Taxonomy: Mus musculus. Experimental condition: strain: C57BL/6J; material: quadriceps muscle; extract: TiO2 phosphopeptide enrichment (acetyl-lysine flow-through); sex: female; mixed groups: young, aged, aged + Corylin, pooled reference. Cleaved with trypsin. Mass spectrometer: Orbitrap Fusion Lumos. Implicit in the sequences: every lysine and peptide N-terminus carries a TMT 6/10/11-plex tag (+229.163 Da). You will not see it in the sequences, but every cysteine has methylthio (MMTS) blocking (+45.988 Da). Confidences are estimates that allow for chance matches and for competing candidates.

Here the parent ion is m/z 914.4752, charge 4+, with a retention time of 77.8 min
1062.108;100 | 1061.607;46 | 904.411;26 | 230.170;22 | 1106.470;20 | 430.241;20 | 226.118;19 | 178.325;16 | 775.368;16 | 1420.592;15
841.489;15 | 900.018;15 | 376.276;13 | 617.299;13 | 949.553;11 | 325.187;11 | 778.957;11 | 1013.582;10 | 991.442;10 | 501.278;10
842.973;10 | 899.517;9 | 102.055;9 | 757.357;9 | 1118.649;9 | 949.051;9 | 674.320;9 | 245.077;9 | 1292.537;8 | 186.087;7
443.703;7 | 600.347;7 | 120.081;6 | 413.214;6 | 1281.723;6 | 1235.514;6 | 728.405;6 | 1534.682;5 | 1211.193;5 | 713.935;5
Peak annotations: [(430.241, "y4+"), (501.278, "y5+ +A"), (600.347, "y6+ +V"), (728.405, "y7+ +Q"), (841.489, "y8+ +L"), (713.935, "y11++ +LKD"), (842.973, "y13++ +EE"), (899.517, "y14++ +L"), (949.051, "y15++ +V"), (1061.607, "y17++ +PQ"), (617.299, "b3+ +EQ(deam)E"), (674.320, "b4+ +G"), (775.368, "b5+ +T"), (904.411, "b6+ +E"), (991.442, "b7+ +S"), (1106.470, "b8+ +D"), (1235.514, "b9+ +E"), (1292.537, "b10+ +G"), (1420.592, "b11+ +Q"), (413.214, "y4-NH3+"), (757.357, "b5-H2O+"), (186.087, "int. GQ"), (226.118, "int. PQ"), (245.077, "int. DE"), (325.187, "int. PQV"), (102.055, "E immonium"), (230.170, "cleaved tag"), (900.018, "y14++ isotope"), (949.553, "y15++ isotope"), (1062.108, "y17++ isotope")]
Best candidate: EQ(deam)EGTESDEGQLPQVLEELKDLQVAPGTR - 0.95
Modified residues: deamidation on Q2; Error: +1.1 ppm; Cleavages seen: 19 of 28; Source protein: Obscurin (Obscn, A2AAJ9); Position in protein: 6197-6225; Protein's organism: Mus musculus; Residues whose order the peaks leave open: E1-E3, P13-Q14, L19-D21, P26-R29